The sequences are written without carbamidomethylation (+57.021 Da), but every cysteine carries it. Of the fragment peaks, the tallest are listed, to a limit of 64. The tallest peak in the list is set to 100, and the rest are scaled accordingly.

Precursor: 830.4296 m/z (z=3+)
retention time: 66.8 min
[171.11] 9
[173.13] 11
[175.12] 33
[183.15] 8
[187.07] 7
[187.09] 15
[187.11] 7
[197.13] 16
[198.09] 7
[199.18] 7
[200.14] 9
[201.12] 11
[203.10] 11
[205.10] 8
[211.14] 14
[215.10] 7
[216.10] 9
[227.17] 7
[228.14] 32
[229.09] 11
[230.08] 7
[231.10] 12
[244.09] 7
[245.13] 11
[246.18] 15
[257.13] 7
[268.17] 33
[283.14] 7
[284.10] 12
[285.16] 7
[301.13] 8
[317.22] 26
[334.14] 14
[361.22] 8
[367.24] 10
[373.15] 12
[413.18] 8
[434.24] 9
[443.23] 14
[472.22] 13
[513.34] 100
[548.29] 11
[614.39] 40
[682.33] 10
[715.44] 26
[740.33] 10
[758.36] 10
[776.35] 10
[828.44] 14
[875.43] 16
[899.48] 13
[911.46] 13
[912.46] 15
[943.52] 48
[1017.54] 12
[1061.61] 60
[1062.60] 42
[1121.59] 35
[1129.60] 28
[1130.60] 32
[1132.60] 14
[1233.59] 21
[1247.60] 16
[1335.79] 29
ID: LGSGQFGEVWEGLWNNTTPVAVK, high, 99%
Mods: none
Chemical formula: C114H169N29O34
Theoretical neutral mass: 2488.2387 Da
Mass error: +11.4 ppm
Share of listed intensity explained: 41%
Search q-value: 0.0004
Measured neutral mass: 2488.267 Da
Peak annotations: y2 at 246.18 | y3 at 317.22 | y5 at 513.34 | y6 at 614.39 | y7 at 715.44 | y9 at 943.52 | y10 at 1129.60 | b2 at 171.11 | b5 at 443.23 | b8 at 776.35 | b9 at 875.43 | int PVA at 268.17 | int FGE at 334.14 | int PVAV at 367.24 | int WEG at 373.15 | int GEVW at 472.22 | y10 13C at 1130.60

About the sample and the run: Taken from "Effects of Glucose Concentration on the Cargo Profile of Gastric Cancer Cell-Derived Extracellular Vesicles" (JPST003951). The sample analysed here came from Mus musculus. Experimental condition: strain: GAN-KP gastric cancer cells; material: extracellular vesicles from conditioned medium. Digestion was done with trypsin. Instrument | Q Exactive.